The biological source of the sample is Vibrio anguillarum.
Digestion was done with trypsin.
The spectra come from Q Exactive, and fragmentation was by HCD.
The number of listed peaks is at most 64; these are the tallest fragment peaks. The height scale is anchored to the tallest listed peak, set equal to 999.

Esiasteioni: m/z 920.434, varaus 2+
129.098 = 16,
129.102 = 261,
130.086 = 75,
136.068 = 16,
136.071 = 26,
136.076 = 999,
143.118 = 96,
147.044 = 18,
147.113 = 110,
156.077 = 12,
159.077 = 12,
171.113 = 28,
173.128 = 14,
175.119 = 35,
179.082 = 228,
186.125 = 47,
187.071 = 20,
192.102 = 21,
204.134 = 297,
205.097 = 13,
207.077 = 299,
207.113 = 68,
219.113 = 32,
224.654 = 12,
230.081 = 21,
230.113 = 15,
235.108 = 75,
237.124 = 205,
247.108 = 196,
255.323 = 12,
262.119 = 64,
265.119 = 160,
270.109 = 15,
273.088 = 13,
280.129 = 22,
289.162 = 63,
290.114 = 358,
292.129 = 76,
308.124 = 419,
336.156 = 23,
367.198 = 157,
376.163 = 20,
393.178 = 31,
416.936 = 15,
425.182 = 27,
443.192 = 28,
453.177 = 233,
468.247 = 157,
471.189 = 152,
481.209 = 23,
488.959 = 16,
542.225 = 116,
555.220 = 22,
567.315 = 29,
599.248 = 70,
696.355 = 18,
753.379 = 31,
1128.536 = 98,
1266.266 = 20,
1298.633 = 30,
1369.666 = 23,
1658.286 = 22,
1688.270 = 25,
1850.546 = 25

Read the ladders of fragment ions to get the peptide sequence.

Taking the precursor at m/z 920.434 with its charge of 2+, we get a neutral mass of 1838.853 Da.

y ladder as read from the C-terminus, with water plus a proton (19.018) as the base:
y1 147.113: +128.095 = K
y2 204.134: +57.021 = G
y3 367.198: +163.064 = Y
y4 468.247: +101.049 = T
y5 567.315: +99.068 = V
y6 696.355: +129.040 = E
y7 753.379: +57.024 = G
y? 1128.536: +375.157 = an unresolved gap
y? 1298.633: +170.097 = a gap consistent with A + V, or G + L/I
y? 1369.666: +71.033 = A
Last y ion to whole peptide (MH+): 470.19 = an unresolved gap

Reading from the N-terminal end, the b series starts at a proton (1.007):
b1 207.077: +206.070 = Y with the terminal +43.01
b2 308.124: +101.047 = T
b3 471.189: +163.065 = Y
b4 542.225: +71.036 = A
b5 599.248: +57.023 = G

Joining the ladders at b 599.248 and y 1128.536: 113.08 = L/I

Sequence with mass gaps: [+43.0058]-YTYAGL<375.157>GEVTYGK. Mass does not tell L from I, so L stands for either.

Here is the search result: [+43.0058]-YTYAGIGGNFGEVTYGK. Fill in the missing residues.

GGNF accounts for the 375.157 gap (calc. 375.154).
Peptide mass: 1838.848 Da (calculated).

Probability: 90%
Assignments: y1-H2O = 129.102, y1-NH3 = 130.086, imm. Y = 136.076, internal GI-CO = 143.118, y1 = 147.113, internal GE-CO = 159.077, internal GI = 171.113, a1 = 179.082, y2-H2O = 186.125, internal GE = 187.071, y2 = 204.134, internal FG = 205.097, b1 = 207.077, internal YA-CO = 207.113, internal YA = 235.108, internal TY-CO = 237.124, internal TY-H2O = 247.108, internal NF = 262.119, internal TY = 265.119, a2 = 280.129, b2-H2O = 290.114, internal YAG = 292.129, b2 = 308.124, internal TYA = 336.156, y3 = 367.198, internal GGNF = 376.163, internal TYAG = 393.178, a3 = 443.192, b3-H2O = 453.177, y4 = 468.247, b3 = 471.189, b4 = 542.225, y5 = 567.315, b5 = 599.248, y6 = 696.355, y7 = 753.379, y11 = 1128.536, y13 = 1298.633, y14 = 1369.666